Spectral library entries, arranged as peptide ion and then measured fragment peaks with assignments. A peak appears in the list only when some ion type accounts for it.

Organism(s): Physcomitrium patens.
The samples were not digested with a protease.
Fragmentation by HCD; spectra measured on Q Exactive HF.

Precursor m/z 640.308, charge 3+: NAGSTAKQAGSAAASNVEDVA
picco 158.092: 48 [a2]
picco 186.087: 75 [b2]
picco 189.123: 54 [y2]
picco 214.119: 22 [internal AAA]
picco 344.146: 36 [internal VED]
picco 478.234: 25 [b11-H2O^2+]
picco 513.752: 48 [b12-H2O^2+]
picco 522.758: 38 [b12^2+]
picco 549.270: 31 [b13-H2O^2+]
picco 558.276: 84 [b13^2+]
picco 593.794: 68 [b14^2+]
picco 637.314: 33 [b15^2+]
picco 685.327: 61 [b16-H2O^2+]
picco 694.333: 44 [b16^2+]
picco 743.866: 100 [b17^2+]
picco 829.417: 44 [b9]
picco 886.439: 22 [b10]
picco 1044.506: 33 [b12]
picco 1115.542: 41 [b13]
picco 1186.580: 44 [b14]
Estimated confidence: very high

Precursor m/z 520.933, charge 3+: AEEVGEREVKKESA
picco 159.076: 5 [y2-H2O]
picco 173.092: 30 [a2]
picco 187.072: 2 [internal GE]
picco 201.087: 32 [b2]
picco 330.130: 8 [b3]
picco 434.226: 4 [y4]
picco 497.256: 5 [y13^3+]
picco 514.932: 3 [precursor-H2O^3+]
picco 562.317: 2 [y5]
picco 566.802: 32 [y10^2+]
picco 616.336: 33 [y11^2+]
picco 671.852: 14 [y12-H2O^2+]
picco 680.857: 100 [y12^2+]
picco 736.374: 11 [b13^2+]
picco 745.378: 25 [y13^2+]
Estimated confidence: very high

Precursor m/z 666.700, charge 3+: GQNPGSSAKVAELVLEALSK
picco 169.061: 18 [b2-NH3]
picco 185.165: 2 [internal LV-CO]
picco 186.087: 43 [b2]
picco 201.087: 2 [internal AE]
picco 212.103: 2 [internal NP]
picco 213.160: 2 [internal LV]
picco 216.135: 2 [y2-H2O]
picco 234.145: 10 [y2]
picco 243.134: 2 [internal EL]
picco 283.104: 16 [b3-NH3]
picco 300.131: 15 [b3]
picco 314.172: 5 [internal AEL]
picco 347.230: 5 [y3]
picco 400.184: 2 [internal PGSSA]
picco 413.240: 2 [internal VAEL]
picco 418.267: 11 [y4]
picco 528.279: 7 [internal PGSSAK]
picco 547.310: 14 [y5]
picco 566.994: 9 [y17^3+]
picco 620.323: 2 [b13^2+]
picco 660.394: 37 [y6]
picco 661.028: 4 [precursor-NH3^3+]
picco 729.434: 3 [y14^2+]
picco 759.462: 24 [y7]
picco 772.950: 6 [y15^2+]
picco 801.460: 14 [y16^2+]
picco 840.981: 6 [y17-H2O^2+]
picco 849.987: 100 [y17^2+]
picco 872.546: 13 [y8]
picco 898.003: 4 [y18-H2O^2+]
picco 898.499: 7 [y18-NH3^2+]
picco 907.008: 45 [y18^2+]
picco 1001.588: 13 [y9]
picco 1072.626: 18 [y10]
picco 1126.550: 3 [b12]
picco 1171.694: 12 [y11]
picco 1299.788: 5 [y12]
Estimated confidence: very high

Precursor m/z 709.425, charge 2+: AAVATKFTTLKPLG
picco 143.082: 5 [b2]
picco 171.113: 3 [y2-H2O]
picco 183.149: 14 [internal PL-CO]
picco 189.123: 4 [y2]
picco 211.144: 25 [internal PL]
picco 230.150: 5 [internal TK]
picco 242.150: 16 [b3]
picco 242.186: 3 [internal LK]
picco 285.192: 2 [a4]
picco 286.176: 100 [y3]
picco 313.188: 9 [b4]
picco 339.240: 3 [internal LKP]
picco 343.199: 2 [internal AVAT]
picco 386.241: 3 [a5]
picco 396.225: 6 [b5-H2O]
picco 414.236: 8 [b5]
picco 414.272: 13 [y4]
picco 463.255: 2 [internal FTTL]
picco 524.319: 3 [b6-H2O]
picco 527.355: 2 [y5]
picco 542.331: 4 [b6]
picco 553.335: 3 [y10^2+]
picco 588.854: 4 [y11^2+]
picco 615.367: 8 [b12^2+]
picco 638.388: 5 [y12^2+]
picco 671.387: 4 [b7-H2O]
picco 689.400: 9 [b7]
picco 700.420: 4 [precursor-H2O^2+]
picco 729.453: 6 [y7]
picco 772.432: 4 [b8-H2O]
picco 790.447: 6 [b8]
picco 873.485: 5 [b9-H2O]
picco 876.520: 11 [y8]
picco 986.568: 10 [b10-H2O]
picco 1004.586: 22 [b10]
picco 1105.662: 7 [y10]
picco 1114.667: 2 [b11-H2O]
picco 1132.672: 25 [b11]
picco 1176.698: 6 [y11]
Estimated confidence: very high